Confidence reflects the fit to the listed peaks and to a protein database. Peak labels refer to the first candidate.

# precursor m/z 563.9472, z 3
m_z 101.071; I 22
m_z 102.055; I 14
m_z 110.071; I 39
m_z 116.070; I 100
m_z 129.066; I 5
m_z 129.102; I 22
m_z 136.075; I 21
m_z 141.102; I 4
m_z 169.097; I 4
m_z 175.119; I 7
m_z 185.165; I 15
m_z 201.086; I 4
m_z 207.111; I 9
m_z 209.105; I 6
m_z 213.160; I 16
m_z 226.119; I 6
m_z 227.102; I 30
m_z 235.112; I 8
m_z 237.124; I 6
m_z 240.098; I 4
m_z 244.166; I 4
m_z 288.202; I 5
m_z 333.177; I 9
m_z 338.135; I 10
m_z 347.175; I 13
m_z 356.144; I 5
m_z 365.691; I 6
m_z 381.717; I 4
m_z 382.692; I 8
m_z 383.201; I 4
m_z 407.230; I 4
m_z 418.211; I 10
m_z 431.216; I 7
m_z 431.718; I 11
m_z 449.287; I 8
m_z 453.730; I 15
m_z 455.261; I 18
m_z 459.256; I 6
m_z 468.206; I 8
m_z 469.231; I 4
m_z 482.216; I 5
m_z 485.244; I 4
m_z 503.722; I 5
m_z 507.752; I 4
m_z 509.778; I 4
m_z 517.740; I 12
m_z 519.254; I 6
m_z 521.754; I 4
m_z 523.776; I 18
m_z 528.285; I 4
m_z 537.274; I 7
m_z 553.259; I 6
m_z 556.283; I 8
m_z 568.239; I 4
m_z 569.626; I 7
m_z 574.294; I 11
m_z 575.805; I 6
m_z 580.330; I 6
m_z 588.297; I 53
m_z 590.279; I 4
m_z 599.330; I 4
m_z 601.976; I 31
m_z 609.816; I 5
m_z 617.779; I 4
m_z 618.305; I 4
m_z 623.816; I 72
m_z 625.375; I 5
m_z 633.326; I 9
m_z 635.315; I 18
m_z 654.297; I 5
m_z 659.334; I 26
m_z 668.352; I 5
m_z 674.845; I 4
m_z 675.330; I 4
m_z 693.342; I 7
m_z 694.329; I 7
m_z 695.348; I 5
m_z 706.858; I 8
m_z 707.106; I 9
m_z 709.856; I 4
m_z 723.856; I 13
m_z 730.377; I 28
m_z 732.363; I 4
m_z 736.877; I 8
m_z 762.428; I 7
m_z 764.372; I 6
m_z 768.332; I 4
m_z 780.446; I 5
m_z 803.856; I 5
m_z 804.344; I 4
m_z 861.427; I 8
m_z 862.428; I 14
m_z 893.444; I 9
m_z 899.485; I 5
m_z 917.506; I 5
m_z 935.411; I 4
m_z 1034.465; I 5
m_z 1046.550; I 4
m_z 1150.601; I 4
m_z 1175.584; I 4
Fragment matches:
m/z 101.071: imm Q
m/z 102.055: imm E
m/z 110.071: imm H
m/z 116.070: y1
m/z 185.165: a2
m/z 201.086: int EA
m/z 213.160: b2
m/z 226.119: y2-H2O
m/z 227.102: y2-NH3
m/z 356.144: y3-NH3
m/z 381.717: b7-H2O(2+)
m/z 449.287: b4
m/z 459.256: b8(2+)
m/z 523.776: b9(2+)
m/z 580.330: b5
m/z 588.297: b10(2+)
m/z 623.816: b11(2+)
m/z 659.334: b12(2+)
m/z 723.856: b13(2+)
m/z 762.428: b7-H2O
m/z 780.446: b7
m/z 899.485: b8-H2O
m/z 917.506: b8
m/z 1046.550: b9
m/z 1175.584: b10
Match: VIVHMLSHEEAAEQP
Certainty: confident, 99%
Modified residues: none | Molecular formula: C73H116N20O24S | Matched intensity: 46% | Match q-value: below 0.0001 | Species: Akkermansia muciniphila | Measured neutral mass: 1688.820 Da | Order not fixed by the main ion series: V1-I2, V3-H4, L6-S7
Likely co-fragmented peptide: AYYPPEPYK [z=2] - y3 407.230, y5 633.326, y6 730.377, y7 893.444

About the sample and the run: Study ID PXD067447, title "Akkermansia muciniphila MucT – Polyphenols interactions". The material is from Akkermansia muciniphila ATCC BAA-835. Sample conditions: strain: MucT (ATCC BAA-835); material: cells; medium: basal medium; treatment: vehicle control; time: 21 h. Digestion: trypsin. Peptides were fragmented with HCD and the spectra were recorded on Orbitrap Exploris 480.